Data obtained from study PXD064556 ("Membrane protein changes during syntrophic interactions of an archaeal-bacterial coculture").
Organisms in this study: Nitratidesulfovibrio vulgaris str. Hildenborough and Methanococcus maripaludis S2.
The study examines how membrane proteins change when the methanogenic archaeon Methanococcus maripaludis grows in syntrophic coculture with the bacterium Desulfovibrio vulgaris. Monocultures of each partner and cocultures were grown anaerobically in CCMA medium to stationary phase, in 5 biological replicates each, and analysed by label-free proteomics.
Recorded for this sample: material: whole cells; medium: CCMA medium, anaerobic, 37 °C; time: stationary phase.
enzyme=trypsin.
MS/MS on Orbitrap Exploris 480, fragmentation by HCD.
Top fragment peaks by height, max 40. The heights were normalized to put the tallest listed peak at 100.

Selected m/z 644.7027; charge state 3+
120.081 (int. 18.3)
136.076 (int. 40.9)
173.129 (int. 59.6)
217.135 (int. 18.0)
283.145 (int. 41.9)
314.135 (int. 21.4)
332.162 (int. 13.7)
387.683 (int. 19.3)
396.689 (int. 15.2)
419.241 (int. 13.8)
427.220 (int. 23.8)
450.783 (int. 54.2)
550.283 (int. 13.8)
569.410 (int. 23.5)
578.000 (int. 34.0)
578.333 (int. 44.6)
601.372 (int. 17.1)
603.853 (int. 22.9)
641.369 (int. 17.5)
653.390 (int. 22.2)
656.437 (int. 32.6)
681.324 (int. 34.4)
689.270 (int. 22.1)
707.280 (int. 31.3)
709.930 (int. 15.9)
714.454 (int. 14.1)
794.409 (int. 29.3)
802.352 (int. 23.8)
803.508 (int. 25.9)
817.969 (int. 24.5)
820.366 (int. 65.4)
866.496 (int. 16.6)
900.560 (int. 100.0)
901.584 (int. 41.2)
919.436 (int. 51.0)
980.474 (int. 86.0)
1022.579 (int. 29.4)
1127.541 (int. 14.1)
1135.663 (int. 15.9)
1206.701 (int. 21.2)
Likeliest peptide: SLPSELVAINGHLLALER (99%)
Theoretical neutral mass: 1931.0840 Da | Precursor mass error: +1.2 ppm | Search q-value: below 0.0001 | Taxon: Nitratidesulfovibrio vulgaris | Precursor neutral mass: 1931.086 Da
Explained peaks:
120.081 (int. 18.3) "?"
136.076 (int. 40.9) "?"
173.129 (int. 59.6) "a2"
217.135 (int. 18.0) "?"
283.145 (int. 41.9) "?"
314.135 (int. 21.4) "int(PSE)"
332.162 (int. 13.7) "?"
387.683 (int. 19.3) "?"
396.689 (int. 15.2) "?"
419.241 (int. 13.8) "?"
427.220 (int. 23.8) "int(LPSE)"
450.783 (int. 54.2) "?"
550.283 (int. 13.8) "?"
569.410 (int. 23.5) "?"
578.000 (int. 34.0) "y16^3+"
578.333 (int. 44.6) "y16^3+ M+1"
601.372 (int. 17.1) "y5"
603.853 (int. 22.9) "y11^2+"
641.369 (int. 17.5) "?"
653.390 (int. 22.2) "y12^2+"
656.437 (int. 32.6) "?"
681.324 (int. 34.4) "?"
689.270 (int. 22.1) "?"
707.280 (int. 31.3) "?"
709.930 (int. 15.9) "y13^2+"
714.454 (int. 14.1) "y6"
794.409 (int. 29.3) "?"
802.352 (int. 23.8) "?"
803.508 (int. 25.9) "?"
817.969 (int. 24.5) "y15^2+"
820.366 (int. 65.4) "?"
866.496 (int. 16.6) "y16^2+"
900.560 (int. 100.0) "?"
901.584 (int. 41.2) "?"
919.436 (int. 51.0) "?"
980.474 (int. 86.0) "?"
1022.579 (int. 29.4) "y9"
1127.541 (int. 14.1) "?"
1135.663 (int. 15.9) "y10"
1206.701 (int. 21.2) "y11"